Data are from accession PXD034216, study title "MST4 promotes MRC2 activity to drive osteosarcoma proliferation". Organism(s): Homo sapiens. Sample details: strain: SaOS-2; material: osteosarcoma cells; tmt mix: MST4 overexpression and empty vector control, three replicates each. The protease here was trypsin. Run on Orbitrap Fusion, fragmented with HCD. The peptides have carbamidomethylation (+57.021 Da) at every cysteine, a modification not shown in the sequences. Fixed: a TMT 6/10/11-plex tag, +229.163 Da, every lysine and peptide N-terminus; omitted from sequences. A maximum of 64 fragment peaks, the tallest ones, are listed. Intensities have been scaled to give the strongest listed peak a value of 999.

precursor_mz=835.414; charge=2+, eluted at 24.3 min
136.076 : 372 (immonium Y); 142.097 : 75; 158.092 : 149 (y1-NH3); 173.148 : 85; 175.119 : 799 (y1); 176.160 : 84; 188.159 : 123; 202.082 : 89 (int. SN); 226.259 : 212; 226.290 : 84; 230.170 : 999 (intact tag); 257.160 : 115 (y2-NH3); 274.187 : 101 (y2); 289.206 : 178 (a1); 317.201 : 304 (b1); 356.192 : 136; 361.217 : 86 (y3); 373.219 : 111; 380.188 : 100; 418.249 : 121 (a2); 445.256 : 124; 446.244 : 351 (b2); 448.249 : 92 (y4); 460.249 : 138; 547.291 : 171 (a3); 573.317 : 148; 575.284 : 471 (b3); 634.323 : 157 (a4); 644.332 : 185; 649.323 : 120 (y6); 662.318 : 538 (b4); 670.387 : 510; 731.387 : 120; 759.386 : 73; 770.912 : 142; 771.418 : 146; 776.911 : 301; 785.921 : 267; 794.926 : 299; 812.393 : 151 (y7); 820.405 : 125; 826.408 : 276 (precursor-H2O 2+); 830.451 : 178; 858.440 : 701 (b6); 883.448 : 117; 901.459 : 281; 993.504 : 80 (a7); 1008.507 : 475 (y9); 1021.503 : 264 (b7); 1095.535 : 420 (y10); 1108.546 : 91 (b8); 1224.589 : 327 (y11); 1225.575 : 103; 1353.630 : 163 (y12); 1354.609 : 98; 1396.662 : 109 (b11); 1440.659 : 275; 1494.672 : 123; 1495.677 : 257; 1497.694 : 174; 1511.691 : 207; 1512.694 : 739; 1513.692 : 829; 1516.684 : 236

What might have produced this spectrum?
1. SEESPVYSNSSVR - 99%

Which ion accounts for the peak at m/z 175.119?
You are looking at y1 at m/z 175.119, which corresponds to the last residue (R), charge 1+.

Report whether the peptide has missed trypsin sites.
Missed cleavages: none.

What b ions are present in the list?
b1, b2, b3, b4, b6, b7, b8 and b11.

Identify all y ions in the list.
y1, y2, y3, y4, y6, y7, y9, y10, y11 and y12.